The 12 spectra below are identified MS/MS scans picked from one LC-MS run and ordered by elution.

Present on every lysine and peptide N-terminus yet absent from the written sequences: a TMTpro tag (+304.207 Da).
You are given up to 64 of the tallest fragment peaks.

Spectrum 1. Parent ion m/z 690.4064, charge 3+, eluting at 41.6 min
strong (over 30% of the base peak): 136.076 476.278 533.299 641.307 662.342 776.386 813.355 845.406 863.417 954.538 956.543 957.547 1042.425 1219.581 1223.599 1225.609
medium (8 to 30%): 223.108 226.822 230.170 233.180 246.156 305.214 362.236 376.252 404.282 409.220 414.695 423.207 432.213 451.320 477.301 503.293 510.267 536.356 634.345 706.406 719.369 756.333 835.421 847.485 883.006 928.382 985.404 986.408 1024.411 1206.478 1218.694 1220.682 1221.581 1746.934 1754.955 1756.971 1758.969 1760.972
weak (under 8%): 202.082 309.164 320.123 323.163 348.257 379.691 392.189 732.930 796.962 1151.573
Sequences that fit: {"ATQTYESTKK": "probable"}
Mods: only the fixed ones
From protein: Adenylate cyclase, putative (cyaB, Q6MRJ8)
Residues whose order the peaks leave open: Y5-E6, S7-K9
Annotated peaks: 451.320: y1, 536.356: y4²⁺, 732.930: y7²⁺, 796.962: y8²⁺, 847.485: y9²⁺, 376.252: b1, 477.301: b2, 706.406: b4, 348.257: a1, 136.076: imm Y, 305.214: cleaved tag

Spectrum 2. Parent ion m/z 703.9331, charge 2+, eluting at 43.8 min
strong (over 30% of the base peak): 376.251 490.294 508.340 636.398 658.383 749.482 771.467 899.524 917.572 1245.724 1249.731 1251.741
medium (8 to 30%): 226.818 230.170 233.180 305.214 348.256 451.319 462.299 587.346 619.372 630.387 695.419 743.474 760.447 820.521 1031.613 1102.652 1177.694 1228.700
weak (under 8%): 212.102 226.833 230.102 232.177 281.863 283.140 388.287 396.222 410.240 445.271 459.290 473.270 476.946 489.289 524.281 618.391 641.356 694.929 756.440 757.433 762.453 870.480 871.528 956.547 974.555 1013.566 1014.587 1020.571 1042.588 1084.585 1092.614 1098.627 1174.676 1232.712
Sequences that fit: {"ANPAIQGK": "secure"}
Mods: only the fixed ones
From protein: Cysteine--tRNA ligase (cysS, Q6MKR7)
Residues whose order the peaks leave open: none
Annotated peaks: 451.319: y1, 508.340: y2, 636.398: y3, 749.482: y4, 820.521: y5, 917.572: y6, 459.290: y6²⁺, 1031.613: y7, 376.251: b1, 490.294: b2, 587.346: b3, 658.383: b4, 771.467: b5, 899.524: b6, 956.547: b7, 618.391: y3-H2O, 619.372: y3-NH3, 1014.587: y7-NH3, 473.270: b2-NH3, 641.356: b4-NH3, 348.256: a1, 462.299: a2, 630.387: a4, 743.474: a5, 871.528: a6, 694.929: precursor-H2O²⁺, 695.419: precursor-NH3²⁺, 212.102: int. NP, 283.140: int. NPA, 396.222: int. NPAI, 410.240: int. PAIQ, 305.214: cleaved tag

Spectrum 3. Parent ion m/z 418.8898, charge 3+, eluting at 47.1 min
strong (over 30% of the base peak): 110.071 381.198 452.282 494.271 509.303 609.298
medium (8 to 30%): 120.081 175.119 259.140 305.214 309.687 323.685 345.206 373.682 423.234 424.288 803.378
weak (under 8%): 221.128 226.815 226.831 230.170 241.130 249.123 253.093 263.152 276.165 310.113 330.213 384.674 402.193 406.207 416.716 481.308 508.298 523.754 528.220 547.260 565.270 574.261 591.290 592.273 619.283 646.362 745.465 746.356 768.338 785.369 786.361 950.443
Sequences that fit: {"FGHDAFTR": "secure"}
Mods: only the fixed ones
From protein: Chaperone protein DnaJ (dnaJ, Q6MNG0)
Residues whose order the peaks leave open: none
Annotated peaks: 175.119: y1, 276.165: y2, 423.234: y3, 494.271: y4, 609.298: y5, 746.356: y6, 373.682: y6²⁺, 803.378: y7, 402.193: y7²⁺, 452.282: b1, 509.303: b2, 646.362: b3, 323.685: b3²⁺, 381.198: b4²⁺, 416.716: b5²⁺, 259.140: y2-NH3, 406.207: y3-NH3, 591.290: y5-H2O, 592.273: y5-NH3, 785.369: y7-H2O, 424.288: a1, 481.308: a2, 221.128: int. FT-CO, 249.123: int. FT, 253.093: int. HD, 310.113: int. GHD, 110.071: imm H, 120.081: imm F, 305.214: cleaved tag

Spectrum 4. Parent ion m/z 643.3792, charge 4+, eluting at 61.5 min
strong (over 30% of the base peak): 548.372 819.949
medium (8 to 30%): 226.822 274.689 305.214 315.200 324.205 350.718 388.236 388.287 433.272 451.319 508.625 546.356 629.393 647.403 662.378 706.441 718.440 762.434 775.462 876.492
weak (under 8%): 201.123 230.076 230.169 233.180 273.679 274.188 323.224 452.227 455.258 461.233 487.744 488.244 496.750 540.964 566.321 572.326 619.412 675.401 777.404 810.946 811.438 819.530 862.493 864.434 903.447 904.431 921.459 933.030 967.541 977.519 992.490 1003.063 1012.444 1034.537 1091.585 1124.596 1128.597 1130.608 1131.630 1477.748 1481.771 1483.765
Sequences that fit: {"QITAGSDNKDILSAPK": "secure"}
Mods: only the fixed ones
From protein: ABC-type transport system, permease component (Bd0342, Q6MQW1)
Residues whose order the peaks leave open: N8-K9
Annotated peaks: 451.319: y1, 548.372: y2, 274.689: y2²⁺, 619.412: y3, 706.441: y4, 819.530: y5, 433.272: b1, 546.356: b2, 647.403: b3, 718.440: b4, 775.462: b5, 862.493: b6, 977.519: b7, 762.434: b9²⁺, 819.949: b10²⁺, 876.492: b11²⁺, 933.030: b12²⁺, 629.393: b3-H2O, 810.946: b10-H2O²⁺, 811.438: b10-NH3²⁺, 967.541: b13-H2O²⁺, 1003.063: b14-H2O²⁺, 201.123: int. LS, 230.076: int. DN, 662.378: int. DNK, 777.404: int. DNKD, 305.214: cleaved tag

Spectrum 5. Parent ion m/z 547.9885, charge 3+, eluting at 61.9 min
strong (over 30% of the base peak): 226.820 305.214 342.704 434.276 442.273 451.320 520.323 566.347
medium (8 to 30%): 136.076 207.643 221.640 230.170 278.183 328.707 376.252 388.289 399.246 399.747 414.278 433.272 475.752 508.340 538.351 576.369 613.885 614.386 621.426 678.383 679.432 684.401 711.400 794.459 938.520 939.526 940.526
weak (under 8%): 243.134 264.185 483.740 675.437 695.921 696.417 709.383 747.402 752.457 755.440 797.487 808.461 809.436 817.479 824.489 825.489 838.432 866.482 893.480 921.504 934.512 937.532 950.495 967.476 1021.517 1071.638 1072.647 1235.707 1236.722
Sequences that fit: {"LEMSQGAIGK": "probable"}
Mods: only the fixed ones
From protein: Arginine--tRNA ligase (argS, Q6MLI2)
Residues whose order the peaks leave open: L1-M3, S4-Q5
Annotated peaks: 451.320: y1, 508.340: y2, 621.426: y3, 678.383: b3, 893.480: b5, 950.495: b6, 675.437: y4-NH3, 747.402: b4-H2O, 305.214: cleaved tag
Further peaks fit a co-eluting peptide: HLELYKDIDK, 4+, precursor 547.33. Ions: 566.347: y2, 679.432: y3, 684.401: b3, 794.459: y4, 797.487: b4

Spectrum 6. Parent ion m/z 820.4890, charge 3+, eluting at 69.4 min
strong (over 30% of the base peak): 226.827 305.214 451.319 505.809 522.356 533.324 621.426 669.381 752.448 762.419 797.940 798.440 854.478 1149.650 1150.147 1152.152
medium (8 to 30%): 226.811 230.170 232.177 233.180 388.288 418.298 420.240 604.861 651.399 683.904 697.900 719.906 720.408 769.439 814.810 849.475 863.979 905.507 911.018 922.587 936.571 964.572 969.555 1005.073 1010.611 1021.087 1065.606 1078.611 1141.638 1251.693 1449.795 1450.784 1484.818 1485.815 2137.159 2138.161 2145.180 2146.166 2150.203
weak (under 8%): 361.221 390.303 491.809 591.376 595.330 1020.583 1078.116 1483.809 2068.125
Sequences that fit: {"LDAGEKDTVTSIVAK": "secure"}
Mods: only the fixed ones
From protein: Porin (Bd0459, Q6MQK7)
Residues whose order the peaks leave open: A3-D7, T10-I12
Annotated peaks: 451.319: y1, 522.356: y2, 621.426: y3, 922.587: y6, 418.298: b1, 533.324: b2, 669.381: b7²⁺, 719.906: b8²⁺, 769.439: b9²⁺, 969.555: b13²⁺, 1005.073: b14²⁺, 854.478: b11-H2O²⁺, 911.018: b12-H2O²⁺, 390.303: a1, 814.810: precursor-NH3³⁺, 305.214: cleaved tag, 720.408: b8²⁺ iso1
Further peaks fit a co-eluting peptide: DTGKPTWEALTEAK, 3+, precursor 820.47. Ions: 651.399: y3, 752.448: y4, 936.571: y6, 1010.611: b4, 1065.606: y7, 1251.693: y8, 1449.795: y10

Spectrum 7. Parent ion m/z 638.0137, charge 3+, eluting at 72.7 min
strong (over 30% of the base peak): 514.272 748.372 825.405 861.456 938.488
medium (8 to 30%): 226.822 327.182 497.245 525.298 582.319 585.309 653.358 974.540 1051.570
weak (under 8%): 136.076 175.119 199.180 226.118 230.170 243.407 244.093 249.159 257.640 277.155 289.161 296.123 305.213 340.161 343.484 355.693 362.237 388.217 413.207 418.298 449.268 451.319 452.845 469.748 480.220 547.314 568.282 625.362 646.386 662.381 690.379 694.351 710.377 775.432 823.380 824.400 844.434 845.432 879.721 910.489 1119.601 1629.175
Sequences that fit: {"GYGAGDLILYAPQNR": "secure"}
Mods: only the fixed ones
From protein: Serine protease, subtilase family (Bd1444, Q6MN19)
Residues whose order the peaks leave open: P12-Q13
Annotated peaks: 175.119: y1, 289.161: y2, 514.272: y4, 257.640: y4²⁺, 585.309: y5, 748.372: y6, 861.456: y7, 974.540: y8, 362.237: b1, 525.298: b2, 582.319: b3, 653.358: b4, 710.377: b5, 825.405: b6, 938.488: b7, 1051.570: b8, 497.245: y4-NH3, 568.282: y5-NH3, 844.434: y7-NH3, 625.362: a4, 910.489: a7, 226.118: int. PQ, 244.093: int. AGD, 249.159: int. LY-CO, 277.155: int. LY, 340.161: int. PQN, 136.076: imm Y, 305.213: cleaved tag

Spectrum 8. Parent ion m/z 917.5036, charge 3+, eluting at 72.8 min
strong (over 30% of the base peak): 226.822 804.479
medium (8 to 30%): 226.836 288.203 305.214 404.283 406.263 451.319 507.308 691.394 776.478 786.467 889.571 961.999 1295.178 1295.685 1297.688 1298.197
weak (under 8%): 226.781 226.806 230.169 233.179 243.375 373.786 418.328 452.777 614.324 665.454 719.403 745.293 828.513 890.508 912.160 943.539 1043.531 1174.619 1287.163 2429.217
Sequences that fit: {"VWEHDEQFKDYLTK": "probable"}
Mods: only the fixed ones
From protein: AMP nucleosidase (amn, Q6MNL5)
Residues whose order the peaks leave open: W2-E3, H4-D5, E6-K9, L12-T13
Annotated peaks: 451.319: y1, 665.454: y3, 828.513: y4, 943.539: y5, 890.508: y9²⁺, 404.283: b1, 719.403: b3, 961.999: b10²⁺, 1043.531: b11²⁺, 305.214: cleaved tag

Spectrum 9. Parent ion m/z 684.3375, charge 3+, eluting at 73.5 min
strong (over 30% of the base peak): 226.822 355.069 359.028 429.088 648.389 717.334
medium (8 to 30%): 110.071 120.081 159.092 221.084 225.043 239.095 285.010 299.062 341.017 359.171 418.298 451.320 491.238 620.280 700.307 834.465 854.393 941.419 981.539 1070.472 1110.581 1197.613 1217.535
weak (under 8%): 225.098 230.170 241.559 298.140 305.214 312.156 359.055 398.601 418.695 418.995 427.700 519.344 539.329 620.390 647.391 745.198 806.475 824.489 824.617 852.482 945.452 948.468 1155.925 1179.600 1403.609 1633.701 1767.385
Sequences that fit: {"LTEWFESHPEAMNR": "secure"}
Mods: only the fixed ones
From protein: Putative exonuclease (Bd3140, Q6MIL5)
Residues whose order the peaks leave open: A11-R14
Annotated peaks: 491.238: y4, 620.280: y5, 717.334: y6, 359.171: y6²⁺, 854.393: y7, 427.700: y7²⁺, 941.419: y8, 1070.472: y9, 1217.535: y10, 1403.609: y11, 1633.701: y13, 418.298: b1, 519.344: b2, 648.389: b3, 834.465: b4, 981.539: b5, 1110.581: b6, 1197.613: b7, 700.307: y6-NH3, 418.695: y7-H2O²⁺, 1179.600: b7-H2O, 620.390: a3, 806.475: a4, 225.098: int. SH, 298.140: int. PEA, 110.071: imm H, 120.081: imm F, 159.092: imm W, 305.214: cleaved tag

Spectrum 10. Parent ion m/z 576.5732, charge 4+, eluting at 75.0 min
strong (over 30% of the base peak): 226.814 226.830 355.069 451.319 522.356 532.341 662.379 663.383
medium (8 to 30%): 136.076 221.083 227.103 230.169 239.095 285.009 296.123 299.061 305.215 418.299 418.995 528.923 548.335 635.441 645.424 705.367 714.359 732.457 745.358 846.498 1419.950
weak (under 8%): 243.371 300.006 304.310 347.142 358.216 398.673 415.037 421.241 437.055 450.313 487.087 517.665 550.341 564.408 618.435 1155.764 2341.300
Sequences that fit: {"INISNYSSNEELLAK": "secure"}
Mods: only the fixed ones
From protein: PotD protein (potD, Q6MN45)
Residues whose order the peaks leave open: Y6-L12
Annotated peaks: 451.319: y1, 522.356: y2, 635.441: y3, 418.299: b1, 532.341: b2, 645.424: b3, 732.457: b4, 846.498: b5, 136.076: imm Y, 305.215: cleaved tag

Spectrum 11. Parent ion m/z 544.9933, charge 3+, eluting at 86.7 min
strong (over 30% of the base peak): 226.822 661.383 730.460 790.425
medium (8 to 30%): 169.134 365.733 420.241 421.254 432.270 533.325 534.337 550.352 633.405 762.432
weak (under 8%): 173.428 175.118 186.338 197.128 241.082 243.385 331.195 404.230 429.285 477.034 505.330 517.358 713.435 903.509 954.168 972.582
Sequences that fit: {"DLQEIPVIFVR": "secure"}
Mods: only the fixed ones
From protein: Putative periplasmic protein YcbB (ycbB, Q6MNQ8)
Residues whose order the peaks leave open: F9-V10
Annotated peaks: 175.118: y1, 421.254: y3, 534.337: y4, 633.405: y5, 730.460: y6, 365.733: y6²⁺, 972.582: y8, 420.241: b1, 533.325: b2, 661.383: b3, 790.425: b4, 903.509: b5, 404.230: y3-NH3, 713.435: y6-NH3, 505.330: a2, 762.432: a4, 169.134: int. PV-CO, 197.128: int. PV

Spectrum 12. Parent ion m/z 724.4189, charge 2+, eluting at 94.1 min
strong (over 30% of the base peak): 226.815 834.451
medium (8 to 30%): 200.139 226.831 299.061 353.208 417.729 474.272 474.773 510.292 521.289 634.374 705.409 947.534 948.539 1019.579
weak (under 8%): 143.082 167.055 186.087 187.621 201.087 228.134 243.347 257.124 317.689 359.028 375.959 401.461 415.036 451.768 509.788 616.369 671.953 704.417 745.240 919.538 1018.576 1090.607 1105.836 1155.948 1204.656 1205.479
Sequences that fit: {"SELAELAANIL": "secure"}
Mods: only the fixed ones
From protein: PhoH-like ATPase (phoH, Q6MPT0)
Residues whose order the peaks leave open: S1-E2, A8-L11
Annotated peaks: 521.289: b2, 634.374: b3, 705.409: b4, 834.451: b5, 947.534: b6, 1018.576: b7, 616.369: b3-H2O, 919.538: a6, 257.124: int. AAN

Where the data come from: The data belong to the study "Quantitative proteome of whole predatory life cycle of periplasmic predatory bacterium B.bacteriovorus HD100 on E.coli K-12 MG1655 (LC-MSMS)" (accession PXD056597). Derived from Bdellovibrio bacteriovorus HD100. Conditions of this sample: strain: HD100 and K-12 MG1655; material: cell pellet; genotype: wild type; medium: Ca/HEPES buffer. Proteins were proteolysed with trypsin. Acquired on Orbitrap Fusion Lumos.